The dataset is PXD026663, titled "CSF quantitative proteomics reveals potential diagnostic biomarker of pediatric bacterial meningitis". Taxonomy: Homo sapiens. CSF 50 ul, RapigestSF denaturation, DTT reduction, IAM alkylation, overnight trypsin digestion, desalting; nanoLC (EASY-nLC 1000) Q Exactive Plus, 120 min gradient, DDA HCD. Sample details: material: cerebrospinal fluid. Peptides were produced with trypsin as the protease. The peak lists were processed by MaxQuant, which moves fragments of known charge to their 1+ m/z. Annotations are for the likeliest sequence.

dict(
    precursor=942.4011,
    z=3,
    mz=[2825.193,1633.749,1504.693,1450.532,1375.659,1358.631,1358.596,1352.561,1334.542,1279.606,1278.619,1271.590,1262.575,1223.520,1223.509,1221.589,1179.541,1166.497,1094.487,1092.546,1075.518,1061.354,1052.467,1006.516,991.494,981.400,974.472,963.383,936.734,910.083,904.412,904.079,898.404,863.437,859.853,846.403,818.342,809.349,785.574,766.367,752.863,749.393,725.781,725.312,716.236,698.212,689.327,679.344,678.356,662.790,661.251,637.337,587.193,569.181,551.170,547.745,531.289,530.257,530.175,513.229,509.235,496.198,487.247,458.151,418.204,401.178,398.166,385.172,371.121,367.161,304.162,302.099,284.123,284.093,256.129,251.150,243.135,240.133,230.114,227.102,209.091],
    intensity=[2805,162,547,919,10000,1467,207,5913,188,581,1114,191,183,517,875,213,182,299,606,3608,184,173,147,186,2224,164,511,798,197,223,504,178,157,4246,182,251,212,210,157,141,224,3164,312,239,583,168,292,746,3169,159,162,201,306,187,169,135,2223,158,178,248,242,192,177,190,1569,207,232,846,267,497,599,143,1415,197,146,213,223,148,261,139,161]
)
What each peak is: 304.16 = y2 +ER | 418.20 = y3 +N | 531.29 = y4 +L | 678.36 = y5 +F | 749.39 = y6 +A | 863.44 = y7 +N | 991.49 = y8 +Q | 1092.55 = y9 +T | 1221.59 = y10 +E | 1278.62 = y11 +G | 1375.66 = y12 +P | 1504.69 = y13 +E | 752.86 = y13++ | 1633.75 = y14 +E | 302.10 = b3 +GED | 661.25 = b11++ | 1450.53 = b12 +E | 725.78 = b12++ | 401.18 = y3-NH3 | 846.40 = y7-NH3 | 974.47 = y8-NH3 | 487.25 = y8-H2O++ | 1075.52 = y9-NH3 | 1358.63 = y12-NH3 | 371.12 = b4-H3PO4 | 458.15 = b5-H3PO4 | 587.19 = b6-H3PO4 | 716.24 = b7-H3PO4 | 981.40 = b9-H3PO4 | 1061.35 = b9-H2O | 1094.49 = b10-H3PO4 | 547.75 = b10-H3PO4++ | 1223.52 = b11-H3PO4 | 1352.56 = b12-H3PO4 | 725.31 = b13-H3PO4++ | 818.34 = b15-H3PO4++ | 936.73 = precursor-NH3+++ | 2825.19 = precursor | 209.09 = int(EP-H2O) | 227.10 = int(EP) | 230.11 = int(TQ) | 243.14 = int(LE) | 251.15 = int(HL) | 284.12 = int(EPG) | 385.17 = int(PGET) | 509.24 = int(HLEE) | 513.23 = int(PGETQ)
Best match: GEDS(+79.97)SEEKHLEEPGETQNAFLNER, uncertain, 50%; or GEDSS(+79.97)EEKHLEEPGETQNAFLNER, outside chance, 30%
Measured neutral mass: 2824.181 Da